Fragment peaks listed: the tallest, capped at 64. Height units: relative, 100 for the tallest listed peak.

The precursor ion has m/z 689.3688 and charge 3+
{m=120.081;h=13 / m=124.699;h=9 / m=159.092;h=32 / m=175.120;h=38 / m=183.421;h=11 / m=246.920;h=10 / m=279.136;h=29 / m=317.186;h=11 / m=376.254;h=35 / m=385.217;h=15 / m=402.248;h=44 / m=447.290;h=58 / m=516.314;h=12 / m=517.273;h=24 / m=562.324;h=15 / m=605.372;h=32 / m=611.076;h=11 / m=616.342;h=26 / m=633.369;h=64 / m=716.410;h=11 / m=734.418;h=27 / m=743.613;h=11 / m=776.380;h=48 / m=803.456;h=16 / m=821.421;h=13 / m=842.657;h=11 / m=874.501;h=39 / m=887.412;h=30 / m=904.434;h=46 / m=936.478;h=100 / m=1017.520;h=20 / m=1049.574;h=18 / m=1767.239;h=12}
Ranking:
  [+304.2071]-AAWTSDIIQC[+57.0215]VDNIR | 90%
Elemental formula: C83[13C]7H145N23[15N]2O28S | Precursor error: +12.5 ppm | Backbone bonds with an ion: 12 of 14 | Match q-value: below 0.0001 | Measured neutral mass: 2065.085 Da
Fragment matches:
m/z 159.09: imm. W
m/z 175.12: y1
m/z 376.25: b1
m/z 385.22: y3-NH3
m/z 402.25: y3
m/z 447.29: b2
m/z 517.27: y4
m/z 605.37: a3
m/z 616.34: y5
m/z 633.37: b3
m/z 716.41: b4-H2O
m/z 734.42: b4
m/z 776.38: y6
m/z 887.41: y7-NH3
m/z 904.43: y7
m/z 936.48: b6
m/z 1017.52: y8

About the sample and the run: Origin (species): Mus musculus. Recorded for this sample: material: medial prefrontal cortex. Cleaved with trypsin. For these measurements the instrument was Orbitrap Fusion Lumos.